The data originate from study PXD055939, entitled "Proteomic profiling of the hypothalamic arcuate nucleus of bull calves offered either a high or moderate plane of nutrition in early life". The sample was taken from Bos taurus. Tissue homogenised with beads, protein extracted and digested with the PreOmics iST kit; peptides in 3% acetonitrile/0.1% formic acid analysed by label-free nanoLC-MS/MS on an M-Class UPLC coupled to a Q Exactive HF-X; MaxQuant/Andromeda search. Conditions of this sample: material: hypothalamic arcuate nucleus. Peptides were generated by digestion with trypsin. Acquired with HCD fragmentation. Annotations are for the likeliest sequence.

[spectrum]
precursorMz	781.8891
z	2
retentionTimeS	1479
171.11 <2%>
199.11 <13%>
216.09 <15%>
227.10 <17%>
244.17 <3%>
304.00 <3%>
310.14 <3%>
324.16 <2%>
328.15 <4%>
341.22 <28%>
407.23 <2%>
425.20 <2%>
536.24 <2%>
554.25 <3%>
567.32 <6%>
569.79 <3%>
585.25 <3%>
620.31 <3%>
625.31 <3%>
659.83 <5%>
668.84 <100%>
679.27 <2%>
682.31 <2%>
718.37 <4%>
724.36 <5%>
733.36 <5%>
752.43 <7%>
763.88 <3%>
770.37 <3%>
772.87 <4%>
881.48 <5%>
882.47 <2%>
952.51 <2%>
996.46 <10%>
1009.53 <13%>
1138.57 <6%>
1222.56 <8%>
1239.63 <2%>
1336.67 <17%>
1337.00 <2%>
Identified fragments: 244.17 = y2+, 341.22 = y3+, 567.32 = y5+, 752.43 = y7+, 881.48 = y8+, 952.51 = y9+, 1009.53 = y10+, 1138.57 = y11+, 569.79 = y11++, 1239.63 = y12+, 620.31 = y12++, 1336.67 = y13+, 668.84 = y13++, 733.36 = y14++, 227.10 = b2+, 324.16 = b3+, 425.20 = b4+, 554.25 = b5+, 682.31 = b7+, 996.46 = b10+, 1222.56 = b12+, 659.83 = y13-H2O++, 724.36 = y14-H2O++, 536.24 = b5-H2O+, 199.11 = a2+, 772.87 = p-H2O++, 310.14 = internal EPT-H2O, 328.15 = internal EPT, 585.25 = internal PTEGAE
Sequences that fit:
1. PEPTEGAEGKPEPPK, 99%
Formula: C68H107N17O25
Calculated mass: 1561.7624 Da
Mass error: +0.8 ppm
Measured neutral mass: 1561.764 Da
Specificity: one end was not made by the enzyme